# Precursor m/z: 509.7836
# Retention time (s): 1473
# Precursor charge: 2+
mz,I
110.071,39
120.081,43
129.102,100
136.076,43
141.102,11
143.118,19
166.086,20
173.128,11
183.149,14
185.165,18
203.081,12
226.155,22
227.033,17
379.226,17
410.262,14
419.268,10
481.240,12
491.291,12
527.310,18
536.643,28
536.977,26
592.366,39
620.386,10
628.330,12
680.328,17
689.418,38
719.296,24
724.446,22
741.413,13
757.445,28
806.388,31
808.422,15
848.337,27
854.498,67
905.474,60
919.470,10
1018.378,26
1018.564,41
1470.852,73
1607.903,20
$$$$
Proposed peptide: LPKSTVDKM
Estimated probability: 0.90
Theoretical neutral mass: 1017.5529 Da
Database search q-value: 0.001
Species: Homo sapiens
Measured neutral mass: 1017.553 Da
Peak assignments: 183.149 (a2), 680.328 (y6), 741.413 (b7), 808.422 (y7), 905.474 (y8), 1018.564 (parent)

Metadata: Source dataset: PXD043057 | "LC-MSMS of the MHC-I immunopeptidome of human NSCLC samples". The sample analysed here came from Homo sapiens. Sample conditions: material: lung tumor tissue; clinical group: non-small cell lung carcinoma; extract: MHC class I immunoprecipitation (W6/32), eluted peptides. Undigested sample; no protease applied. Mass spectrometer used: orbitrap.